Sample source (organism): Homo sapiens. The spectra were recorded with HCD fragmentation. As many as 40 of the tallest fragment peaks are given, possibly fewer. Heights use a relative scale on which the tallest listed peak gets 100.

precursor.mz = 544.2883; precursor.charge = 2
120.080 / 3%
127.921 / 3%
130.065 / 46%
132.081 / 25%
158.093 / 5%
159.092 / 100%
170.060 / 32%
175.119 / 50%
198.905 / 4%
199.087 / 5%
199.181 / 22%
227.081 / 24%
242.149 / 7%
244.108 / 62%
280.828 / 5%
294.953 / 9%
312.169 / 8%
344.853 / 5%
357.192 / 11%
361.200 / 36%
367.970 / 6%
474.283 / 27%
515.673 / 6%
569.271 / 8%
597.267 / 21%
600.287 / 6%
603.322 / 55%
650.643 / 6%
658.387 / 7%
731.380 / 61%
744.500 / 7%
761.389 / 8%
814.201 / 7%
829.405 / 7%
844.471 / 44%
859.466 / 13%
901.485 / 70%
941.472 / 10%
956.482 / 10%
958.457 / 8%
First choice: WGLQELWR (confidence 0.99)
Molecular formula: C52H74N14O12 | Calculated mass: 1086.5611 Da | Precursor error: +0.9 ppm | Matched intensity: 65% | Cleavages seen: 7 of 7 | Taxon: Homo sapiens
Fragment matches:
y1: 175.119
y2: 361.200
y3: 474.283
y4: 603.322
y5: 731.380
y6: 844.471
y7: 901.485
b2: 244.108
b3: 357.192
y1-NH3: 158.093
b5-NH3: 597.267
int. LQ: 242.149
imm(W): 159.092